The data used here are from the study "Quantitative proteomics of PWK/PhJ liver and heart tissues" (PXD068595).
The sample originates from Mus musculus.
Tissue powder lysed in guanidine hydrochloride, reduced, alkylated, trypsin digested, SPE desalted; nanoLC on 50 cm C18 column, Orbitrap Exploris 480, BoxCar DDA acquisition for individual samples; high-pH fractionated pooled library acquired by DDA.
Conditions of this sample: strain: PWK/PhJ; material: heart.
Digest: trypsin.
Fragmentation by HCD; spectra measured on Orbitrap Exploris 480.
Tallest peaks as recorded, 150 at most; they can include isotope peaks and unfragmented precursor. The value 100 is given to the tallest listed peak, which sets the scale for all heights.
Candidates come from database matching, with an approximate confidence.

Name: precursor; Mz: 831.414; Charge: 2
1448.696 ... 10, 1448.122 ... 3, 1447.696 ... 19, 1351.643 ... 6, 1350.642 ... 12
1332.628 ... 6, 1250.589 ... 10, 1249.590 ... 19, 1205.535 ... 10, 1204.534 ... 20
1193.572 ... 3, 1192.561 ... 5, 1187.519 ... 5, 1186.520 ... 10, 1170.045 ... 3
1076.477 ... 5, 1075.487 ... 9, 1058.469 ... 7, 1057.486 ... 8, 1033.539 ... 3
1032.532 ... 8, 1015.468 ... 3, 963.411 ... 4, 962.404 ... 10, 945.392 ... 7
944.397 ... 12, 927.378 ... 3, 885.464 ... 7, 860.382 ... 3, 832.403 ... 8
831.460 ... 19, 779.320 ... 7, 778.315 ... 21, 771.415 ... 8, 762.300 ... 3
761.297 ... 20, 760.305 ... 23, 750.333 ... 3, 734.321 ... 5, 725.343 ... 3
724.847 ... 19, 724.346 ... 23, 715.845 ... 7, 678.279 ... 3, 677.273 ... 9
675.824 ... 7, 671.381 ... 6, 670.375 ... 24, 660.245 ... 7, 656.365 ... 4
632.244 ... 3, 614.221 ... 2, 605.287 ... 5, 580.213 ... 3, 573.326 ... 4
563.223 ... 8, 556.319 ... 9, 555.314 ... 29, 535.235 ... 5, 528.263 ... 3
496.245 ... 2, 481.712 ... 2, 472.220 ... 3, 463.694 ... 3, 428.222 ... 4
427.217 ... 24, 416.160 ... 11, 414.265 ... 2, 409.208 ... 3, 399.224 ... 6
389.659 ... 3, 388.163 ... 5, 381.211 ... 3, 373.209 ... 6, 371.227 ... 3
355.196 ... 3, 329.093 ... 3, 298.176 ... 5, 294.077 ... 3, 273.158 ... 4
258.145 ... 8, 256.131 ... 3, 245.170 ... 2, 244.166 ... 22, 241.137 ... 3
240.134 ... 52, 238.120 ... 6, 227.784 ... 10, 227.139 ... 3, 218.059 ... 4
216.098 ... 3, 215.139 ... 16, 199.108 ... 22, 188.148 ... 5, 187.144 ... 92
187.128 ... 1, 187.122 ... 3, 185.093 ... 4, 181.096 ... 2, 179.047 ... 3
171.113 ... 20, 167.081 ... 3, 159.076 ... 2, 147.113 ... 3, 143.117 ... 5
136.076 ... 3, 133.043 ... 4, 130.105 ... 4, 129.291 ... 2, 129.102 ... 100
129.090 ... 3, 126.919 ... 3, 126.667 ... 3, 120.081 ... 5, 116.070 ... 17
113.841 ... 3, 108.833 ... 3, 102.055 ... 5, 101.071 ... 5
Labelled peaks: 116.070 is y1, 244.166 is y2, 373.209 is y3, 573.326 is y5, 670.375 is y6, 771.415 is y7, 885.464 is y8, 1032.532 is y9, 1192.561 is y10, 1249.590 is y11, 1350.642 is y12, 675.824 is y12^2, 1447.696 is y13, 724.346 is y13^2, 215.139 is b2, 227.139 is y2-NH3, 355.196 is y3-H2O, 555.314 is y5-H2O, 1332.628 is y12-H2O, 715.845 is y13-NH3^2, 187.144 is a2, 238.120 is int(PTG-H2O), 256.131 is int(PTG), 298.176 is int(PSI), 371.227 is int(IEK), 399.224 is int(TPSI), 416.160 is int(PTGC(cam)), 427.217 is int(PSIE), 677.273 is int(PTGC(cam)FN), 102.055 is immonium E, 120.081 is immonium F, 133.043 is immonium C(cam), 188.148 is a2 13C, 245.170 is y2 13C, 428.222 is int(PSIE) 13C, 556.319 is y5-H2O 13C, 671.381 is y6 13C, 678.279 is int(PTGC(cam)FN) 13C, 724.847 is y13^2 13C, 725.343 is y13^2 13C2, 1033.539 is y9 13C, 1193.572 is y10 13C, 1250.589 is y11 13C, 1351.643 is y12 13C, 1448.696 is y13 13C
Candidate peptides:
- TLPTGC(cam)FNTPSIEKP 99%
Molecular formula: C73H116N18O24S
Theoretical neutral mass: 1660.8131 Da
Cleavages seen: 12 of 14